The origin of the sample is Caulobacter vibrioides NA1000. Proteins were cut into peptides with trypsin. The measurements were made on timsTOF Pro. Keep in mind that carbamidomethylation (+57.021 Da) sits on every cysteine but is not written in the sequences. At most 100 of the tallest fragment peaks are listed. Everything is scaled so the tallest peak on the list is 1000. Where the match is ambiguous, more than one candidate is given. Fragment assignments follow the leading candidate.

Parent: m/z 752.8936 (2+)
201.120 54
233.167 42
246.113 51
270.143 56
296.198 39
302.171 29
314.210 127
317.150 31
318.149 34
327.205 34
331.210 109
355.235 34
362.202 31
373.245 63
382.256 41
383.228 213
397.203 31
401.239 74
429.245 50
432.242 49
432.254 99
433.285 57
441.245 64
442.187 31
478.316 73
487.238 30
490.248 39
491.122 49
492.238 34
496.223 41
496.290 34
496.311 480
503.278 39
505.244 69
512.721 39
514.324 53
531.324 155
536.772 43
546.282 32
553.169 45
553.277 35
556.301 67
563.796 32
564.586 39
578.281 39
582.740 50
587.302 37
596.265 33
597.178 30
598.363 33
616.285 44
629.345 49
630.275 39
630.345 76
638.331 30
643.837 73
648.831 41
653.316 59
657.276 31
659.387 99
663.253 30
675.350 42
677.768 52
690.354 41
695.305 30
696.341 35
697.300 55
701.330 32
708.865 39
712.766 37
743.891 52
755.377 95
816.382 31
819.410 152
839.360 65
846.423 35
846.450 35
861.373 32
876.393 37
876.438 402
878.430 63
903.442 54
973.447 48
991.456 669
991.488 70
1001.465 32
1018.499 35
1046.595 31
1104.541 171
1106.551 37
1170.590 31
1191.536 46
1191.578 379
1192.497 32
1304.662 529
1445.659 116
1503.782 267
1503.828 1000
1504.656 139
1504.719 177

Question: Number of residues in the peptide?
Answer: Length: 14 residues.

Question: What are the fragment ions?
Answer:
  991.456 y9
  1304.662 y12
  496.311 b5-H2O
  876.438 y8
  1191.578 y11
  383.228 b4-H2O
  1104.541 y10
  531.324 y5
  819.410 y7
  314.210 b3
  331.210 y3
  659.387 y6
  432.254 y4
  401.239 b4
  643.837 y12-H2O++
  373.245 a4
  201.120 b2
  514.324 b5
  743.891 precursor-H2O++
  629.345 b6
  973.447 y9-H2O
  296.198 b3-H2O
  487.238 y9-H2O++

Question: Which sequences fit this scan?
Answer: TVLSLDGCQVTGVR
Est. probability: 0.99

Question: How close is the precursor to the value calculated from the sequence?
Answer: Computed m/z 752.8930, giving +0.7 ppm error.